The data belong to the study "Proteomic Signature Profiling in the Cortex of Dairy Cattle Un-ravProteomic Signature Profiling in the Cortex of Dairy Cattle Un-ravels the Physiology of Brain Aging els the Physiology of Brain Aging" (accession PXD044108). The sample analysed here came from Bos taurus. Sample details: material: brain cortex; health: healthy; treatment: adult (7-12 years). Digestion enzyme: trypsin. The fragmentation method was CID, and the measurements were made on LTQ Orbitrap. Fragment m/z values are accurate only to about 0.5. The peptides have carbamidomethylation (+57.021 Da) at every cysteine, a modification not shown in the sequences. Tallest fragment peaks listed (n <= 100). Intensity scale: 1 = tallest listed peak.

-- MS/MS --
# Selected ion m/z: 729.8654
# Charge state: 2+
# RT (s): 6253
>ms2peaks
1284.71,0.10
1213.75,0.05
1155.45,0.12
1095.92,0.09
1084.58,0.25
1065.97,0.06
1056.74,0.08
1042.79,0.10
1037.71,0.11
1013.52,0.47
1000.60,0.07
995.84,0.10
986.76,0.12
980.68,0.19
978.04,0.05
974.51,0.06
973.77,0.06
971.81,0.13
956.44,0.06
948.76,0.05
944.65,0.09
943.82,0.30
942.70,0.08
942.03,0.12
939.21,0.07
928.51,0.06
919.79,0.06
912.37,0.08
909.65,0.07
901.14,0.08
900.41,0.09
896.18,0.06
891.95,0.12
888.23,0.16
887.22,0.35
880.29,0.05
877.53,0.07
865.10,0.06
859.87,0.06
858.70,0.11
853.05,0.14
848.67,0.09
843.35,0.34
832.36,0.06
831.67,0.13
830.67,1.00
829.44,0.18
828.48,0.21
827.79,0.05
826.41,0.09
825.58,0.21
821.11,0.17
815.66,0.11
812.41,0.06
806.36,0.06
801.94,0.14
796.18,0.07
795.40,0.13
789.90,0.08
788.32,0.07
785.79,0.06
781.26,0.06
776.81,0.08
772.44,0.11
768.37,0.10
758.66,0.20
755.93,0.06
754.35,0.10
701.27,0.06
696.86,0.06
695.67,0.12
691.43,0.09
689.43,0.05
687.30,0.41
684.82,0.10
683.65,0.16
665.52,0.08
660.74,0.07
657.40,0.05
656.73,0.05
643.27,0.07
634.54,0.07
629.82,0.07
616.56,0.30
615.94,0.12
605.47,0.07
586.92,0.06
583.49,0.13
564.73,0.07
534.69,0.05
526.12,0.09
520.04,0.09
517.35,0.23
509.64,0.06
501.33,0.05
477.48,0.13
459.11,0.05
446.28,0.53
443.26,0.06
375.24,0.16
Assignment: DAETAAAAAAVAAAER
Certainty: 0.99
Next best: none
Mods: none | Formula: C59H99N19O24 | Mass error: +3.6 ppm | Share of listed intensity explained: 23% | Backbone bonds with an ion: 8 of 15 | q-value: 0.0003 | From protein: Stum, mechanosensory transduction mediator homolog (STUM, F6S076) | Measured neutral mass: 1457.716 Da | Order not shown by the fragments: D1-A6, A14-E15
Identified fragments:
* 446.28 = y4
* 1013.52 = b12
* 687.30 = y7
* 843.35 = b10
* 1084.58 = b13
* 517.35 = y5
* 375.24 = y3
* 772.44 = b9
* 754.35 = b9-H2O
* 1284.71 = b15
* 900.41 = y10
* 812.41 = y9-NH3
* 701.27 = b8